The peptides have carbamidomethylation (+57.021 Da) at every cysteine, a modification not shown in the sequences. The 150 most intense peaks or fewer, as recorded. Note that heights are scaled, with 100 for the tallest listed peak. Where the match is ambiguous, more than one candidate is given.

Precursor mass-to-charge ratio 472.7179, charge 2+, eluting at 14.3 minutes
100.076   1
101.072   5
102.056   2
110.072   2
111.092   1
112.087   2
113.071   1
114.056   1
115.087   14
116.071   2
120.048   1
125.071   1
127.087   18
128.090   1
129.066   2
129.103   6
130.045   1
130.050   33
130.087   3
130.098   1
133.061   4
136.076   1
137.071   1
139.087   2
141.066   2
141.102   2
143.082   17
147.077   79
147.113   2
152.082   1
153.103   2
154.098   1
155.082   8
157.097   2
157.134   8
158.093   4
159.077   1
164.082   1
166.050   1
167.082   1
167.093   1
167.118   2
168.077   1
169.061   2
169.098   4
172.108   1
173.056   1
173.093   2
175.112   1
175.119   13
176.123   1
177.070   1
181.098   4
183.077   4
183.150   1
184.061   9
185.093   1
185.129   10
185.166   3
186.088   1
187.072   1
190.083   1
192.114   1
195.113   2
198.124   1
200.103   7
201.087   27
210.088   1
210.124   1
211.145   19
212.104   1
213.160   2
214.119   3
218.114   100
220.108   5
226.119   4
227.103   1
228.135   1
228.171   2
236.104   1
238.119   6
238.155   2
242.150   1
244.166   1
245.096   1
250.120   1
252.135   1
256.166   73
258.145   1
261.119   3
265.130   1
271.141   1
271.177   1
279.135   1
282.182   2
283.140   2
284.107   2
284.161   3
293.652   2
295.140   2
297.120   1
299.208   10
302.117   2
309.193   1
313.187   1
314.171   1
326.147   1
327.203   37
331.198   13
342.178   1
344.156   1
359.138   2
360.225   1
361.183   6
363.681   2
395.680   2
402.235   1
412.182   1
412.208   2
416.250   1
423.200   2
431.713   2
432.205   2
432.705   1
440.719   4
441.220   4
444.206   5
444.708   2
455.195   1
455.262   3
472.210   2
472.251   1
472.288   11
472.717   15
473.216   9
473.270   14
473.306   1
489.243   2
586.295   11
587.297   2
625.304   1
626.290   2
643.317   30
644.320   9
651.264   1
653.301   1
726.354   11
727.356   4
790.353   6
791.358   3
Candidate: GPM[+15.9949]GPQGER (confidence 99%)
PTMs: oxidation on M3
Chemical formula: C37H61N13O14S
Calculated mass: 943.4182 Da
Mass error: +3.3 ppm
Share of listed intensity explained: 24%
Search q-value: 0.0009
Protein: Bm10495 (Bm10495, A0A1P6CFM9)
Protein positions: 51-59
Organism: Brugia malayi
Measured neutral mass: 943.421 Da
Labelled peaks:
101.072 → immonium Q
102.056 → immonium E
112.087 → immonium R-NH3
127.087 → a2
128.090 → a2+i
137.071 → b2-H2O
155.082 → b2
158.093 → y1-NH3
175.119 → y1
176.123 → y1+i
238.119 → b3-CH4SO
284.107 → b3-H2O
293.652 → y5²⁺
295.140 → b4-CH4SO
302.117 → b3
344.156 → y3-NH3
359.138 → b4
361.183 → y3
363.681 → y7-CH4SO²⁺
395.680 → y7²⁺
412.208 → y8-CH4SO²⁺
440.719 → p-CH4SO²⁺
441.220 → p-CH4SO²⁺+i
444.206 → y8²⁺
444.708 → y8²⁺+i
472.717 → p²⁺
473.216 → p²⁺+i
489.243 → y4
586.295 → y5
587.297 → y5+i
625.304 → y6-H2O
626.290 → y6-NH3
643.317 → y6
644.320 → y6+i
726.354 → y7-CH4SO
727.356 → y7-CH4SO+i
790.353 → y7
791.358 → y7+i

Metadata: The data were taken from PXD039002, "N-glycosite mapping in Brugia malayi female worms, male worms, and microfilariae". In terms of species, the sample is from Brugia malayi. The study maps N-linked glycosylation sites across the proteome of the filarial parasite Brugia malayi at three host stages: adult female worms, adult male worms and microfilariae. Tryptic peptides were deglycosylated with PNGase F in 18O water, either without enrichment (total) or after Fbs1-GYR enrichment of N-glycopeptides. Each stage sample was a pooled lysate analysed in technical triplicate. The sample: material: microfilariae; time: microfilariae; treatment: PNGase F deglycosylation in 18O water; extract: total tryptic peptides (no enrichment). Enzyme: trypsin. Instrument used: Q Exactive. Fragmentation used: HCD.